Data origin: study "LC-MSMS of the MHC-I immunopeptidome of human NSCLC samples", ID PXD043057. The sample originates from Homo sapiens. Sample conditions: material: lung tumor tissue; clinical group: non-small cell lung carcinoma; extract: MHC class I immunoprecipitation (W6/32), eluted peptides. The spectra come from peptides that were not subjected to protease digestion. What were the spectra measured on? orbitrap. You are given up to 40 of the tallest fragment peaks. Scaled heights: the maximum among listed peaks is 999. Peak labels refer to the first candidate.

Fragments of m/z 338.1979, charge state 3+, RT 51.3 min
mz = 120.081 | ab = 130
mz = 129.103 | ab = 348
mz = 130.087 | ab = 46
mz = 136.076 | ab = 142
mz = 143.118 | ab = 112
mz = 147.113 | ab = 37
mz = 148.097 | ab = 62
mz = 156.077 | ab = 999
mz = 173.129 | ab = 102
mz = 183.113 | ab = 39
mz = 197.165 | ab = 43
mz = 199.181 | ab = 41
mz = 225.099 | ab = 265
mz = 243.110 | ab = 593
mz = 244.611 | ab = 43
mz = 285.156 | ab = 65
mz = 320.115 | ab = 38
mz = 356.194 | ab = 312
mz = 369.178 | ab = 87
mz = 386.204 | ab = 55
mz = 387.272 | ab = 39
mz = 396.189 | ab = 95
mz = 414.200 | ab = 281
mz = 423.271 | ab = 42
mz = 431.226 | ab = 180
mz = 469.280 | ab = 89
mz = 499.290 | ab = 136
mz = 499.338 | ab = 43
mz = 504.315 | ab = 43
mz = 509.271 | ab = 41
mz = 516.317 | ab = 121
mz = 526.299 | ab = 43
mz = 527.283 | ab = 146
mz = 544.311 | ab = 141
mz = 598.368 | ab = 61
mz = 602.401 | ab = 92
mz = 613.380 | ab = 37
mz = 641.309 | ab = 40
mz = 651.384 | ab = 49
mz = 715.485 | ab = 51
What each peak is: 156.077 = y1; 225.099 = y2-H2O; 243.110 = y2; 356.194 = y3; 414.200 = b4-NH3; 431.226 = b4; 469.280 = y4; 516.317 = a5; 526.299 = b5-H2O; 527.283 = b5-NH3; 544.311 = b5
First choice: KTSNLLLSH
ID confidence: secure, 99%
Alternative assignments: n/a
Mass error: +0.6 ppm
Explained intensity: 59%
Precursor neutral mass: 1011.572 Da
Residues whose order the peaks leave open: K1-N4